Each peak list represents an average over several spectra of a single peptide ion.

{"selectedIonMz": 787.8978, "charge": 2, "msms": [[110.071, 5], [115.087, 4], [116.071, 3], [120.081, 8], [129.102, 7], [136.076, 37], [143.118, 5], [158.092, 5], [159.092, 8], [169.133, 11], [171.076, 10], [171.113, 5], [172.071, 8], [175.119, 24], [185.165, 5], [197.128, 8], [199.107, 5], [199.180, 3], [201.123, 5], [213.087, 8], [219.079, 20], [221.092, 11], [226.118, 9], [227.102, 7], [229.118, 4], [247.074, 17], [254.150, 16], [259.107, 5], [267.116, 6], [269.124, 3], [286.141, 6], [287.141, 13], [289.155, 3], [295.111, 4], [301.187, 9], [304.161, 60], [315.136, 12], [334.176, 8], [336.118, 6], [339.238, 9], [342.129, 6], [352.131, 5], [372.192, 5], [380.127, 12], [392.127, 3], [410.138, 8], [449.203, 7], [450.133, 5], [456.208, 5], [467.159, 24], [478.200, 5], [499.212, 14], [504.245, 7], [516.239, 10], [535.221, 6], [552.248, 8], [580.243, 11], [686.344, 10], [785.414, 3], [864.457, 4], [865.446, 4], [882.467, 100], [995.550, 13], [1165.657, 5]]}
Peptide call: DMYGLIPVGLPDER [0.99]
Modifications: none; Elemental formula: C70H111N17O22S; Calculated monoisotopic mass: 1573.7810 Da; Intensity explained: 69%
Fragment matches: 136.076: immonium Y | 143.118: internal GL-CO | 158.092: y1-NH3 | 169.133: internal PV-CO | 171.113: internal GL | 175.119: y1 | 197.128: internal PV | 213.087: internal PD | 219.079: a2 | 221.092: internal YG | 247.074: b2 | 254.150: internal PVG | 267.116: internal MY-CO | 295.111: internal MY | 304.161: y2 | 334.176: internal YGL | 342.129: internal PDE | 352.131: internal MYG | 392.127: b3-H2O | 410.138: b3 | 467.159: b4 | 499.212: y4-NH3 | 516.239: y4 | 552.248: a5 | 580.243: b5 | 686.344: y6 | 785.414: y7 | 864.457: y8-H2O | 865.446: y8-NH3 | 882.467: y8 | 995.550: y9 | 1165.657: y11

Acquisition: The sample material stems from Escherichia coli. The fragmentation method was HCD.